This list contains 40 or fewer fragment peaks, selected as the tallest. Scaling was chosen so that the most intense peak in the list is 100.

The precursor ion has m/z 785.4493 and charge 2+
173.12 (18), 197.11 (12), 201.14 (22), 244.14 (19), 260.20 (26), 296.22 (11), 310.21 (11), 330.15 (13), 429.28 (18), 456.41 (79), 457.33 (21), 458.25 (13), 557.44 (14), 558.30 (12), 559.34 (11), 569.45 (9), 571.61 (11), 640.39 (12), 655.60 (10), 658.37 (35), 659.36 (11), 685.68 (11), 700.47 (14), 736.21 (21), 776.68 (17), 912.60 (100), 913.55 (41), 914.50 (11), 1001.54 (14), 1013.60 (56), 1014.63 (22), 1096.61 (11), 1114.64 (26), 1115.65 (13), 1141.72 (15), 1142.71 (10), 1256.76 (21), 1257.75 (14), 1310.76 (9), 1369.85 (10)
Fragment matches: {"260.20": "y2", "456.41": "y4", "569.45": "y5", "700.47": "y6", "912.60": "y8", "1013.60": "y9", "1141.72": "y10", "571.61": "y10^2", "1256.76": "y11", "1369.85": "y12", "685.68": "y12^2", "736.21": "y13^2", "201.14": "b2", "429.28": "b4", "557.44": "b5", "658.37": "b6", "1001.54": "b9", "1114.64": "b10", "1310.76": "b12", "296.22": "b3-18", "640.39": "b6-18", "1096.61": "b10-18", "173.12": "a2", "776.68": "prec-18^2", "457.33": "y4+i", "659.36": "b6+i", "913.55": "y8+i", "1014.63": "y9+i", "1115.65": "b10+i", "1142.71": "y10+i", "1257.75": "y11+i"}
Peptide matches:
* VTLDKTPDMLPVLK [99%]
Modified residues: none; Molecular formula: C71H124N16O21S; Monoisotopic mass: 1568.8848 Da; Error: -0.5 ppm; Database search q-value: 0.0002

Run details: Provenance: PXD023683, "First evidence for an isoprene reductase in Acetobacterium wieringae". Sample details: organism: enrichment culture (Acetobacterium wieringae and Comamonas sp.); material: cells; medium: H2/bicarbonate minimal medium; treatment: no isoprene; time: 10 days. The peptides come from proteins digested with trypsin. The mass spectrometer used was Orbitrap Fusion Lumos, with HCD as the fragmentation method. Fragments were measured at unit resolution, so match them within 0.5 m/z.